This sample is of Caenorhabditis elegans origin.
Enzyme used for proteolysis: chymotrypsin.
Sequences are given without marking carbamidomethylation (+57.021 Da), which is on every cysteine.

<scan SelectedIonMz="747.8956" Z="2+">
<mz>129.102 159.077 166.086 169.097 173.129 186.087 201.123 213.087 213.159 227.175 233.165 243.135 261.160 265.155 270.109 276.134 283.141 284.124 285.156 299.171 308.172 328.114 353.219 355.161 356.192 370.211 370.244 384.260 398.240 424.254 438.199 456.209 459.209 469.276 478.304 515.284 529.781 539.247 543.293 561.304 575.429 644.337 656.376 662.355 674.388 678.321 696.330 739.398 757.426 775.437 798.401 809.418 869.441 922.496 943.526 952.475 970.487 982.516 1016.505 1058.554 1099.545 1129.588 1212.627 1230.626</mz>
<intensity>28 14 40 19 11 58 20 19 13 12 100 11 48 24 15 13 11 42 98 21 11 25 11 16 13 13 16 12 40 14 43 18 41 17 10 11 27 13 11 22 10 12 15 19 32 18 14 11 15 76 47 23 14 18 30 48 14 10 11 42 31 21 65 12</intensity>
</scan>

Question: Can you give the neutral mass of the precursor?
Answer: From (m/z − 1.00728) × 2 we get 1493.777 Da.

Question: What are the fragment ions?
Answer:
166.09  y1
233.17  a2
261.16  b2
265.16  y2
284.12  internal PAD
355.16  internal PADA
456.21  internal PADAT
529.78  b10++
543.29  b5-H2O
561.30  b5
656.38  b6-H2O
674.39  b6
757.43  b7-H2O
775.44  b7
943.53  b9
1058.55  b10
1129.59  b11
1212.63  b12-H2O

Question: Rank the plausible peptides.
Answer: LFGDKITPADATVF
Chance of being right: 99%

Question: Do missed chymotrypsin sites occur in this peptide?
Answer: 2 missed: after L1 and F2.